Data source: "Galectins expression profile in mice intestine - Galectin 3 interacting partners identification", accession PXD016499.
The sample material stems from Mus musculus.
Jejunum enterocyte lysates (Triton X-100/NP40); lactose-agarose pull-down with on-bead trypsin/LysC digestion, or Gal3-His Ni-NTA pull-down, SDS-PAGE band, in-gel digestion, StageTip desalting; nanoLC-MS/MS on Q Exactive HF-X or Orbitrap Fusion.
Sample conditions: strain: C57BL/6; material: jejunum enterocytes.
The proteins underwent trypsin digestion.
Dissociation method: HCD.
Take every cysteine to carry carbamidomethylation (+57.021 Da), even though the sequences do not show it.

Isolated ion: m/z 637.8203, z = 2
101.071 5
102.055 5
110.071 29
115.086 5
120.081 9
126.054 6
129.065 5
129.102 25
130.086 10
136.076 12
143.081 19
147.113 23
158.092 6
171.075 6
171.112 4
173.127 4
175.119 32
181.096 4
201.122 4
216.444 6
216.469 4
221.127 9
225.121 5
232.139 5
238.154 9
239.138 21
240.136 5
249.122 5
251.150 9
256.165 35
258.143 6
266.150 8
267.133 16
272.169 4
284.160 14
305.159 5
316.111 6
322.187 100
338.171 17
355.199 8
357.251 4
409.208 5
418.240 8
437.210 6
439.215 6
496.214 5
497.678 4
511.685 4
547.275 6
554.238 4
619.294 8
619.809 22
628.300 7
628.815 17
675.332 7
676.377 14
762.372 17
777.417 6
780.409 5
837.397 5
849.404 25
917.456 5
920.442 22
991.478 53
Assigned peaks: [(175.119, "y1"), (232.139, "y2"), (418.240, "y4"), (547.275, "y5"), (338.171, "y6^2"), (762.372, "y7"), (849.404, "y8"), (920.442, "y9"), (991.478, "y10"), (171.075, "b1"), (284.160, "b2"), (355.199, "b3"), (158.092, "y1-NH3"), (266.150, "b2-H2O"), (267.133, "b2-NH3"), (409.208, "b4-NH3"), (143.081, "a1"), (256.165, "a2"), (628.815, "p-H2O^2"), (101.071, "imm. Q"), (102.055, "imm. E")]
Best candidate: [+42.0106]-QIAASSQESVGR (0.65); alternatively other (0.35)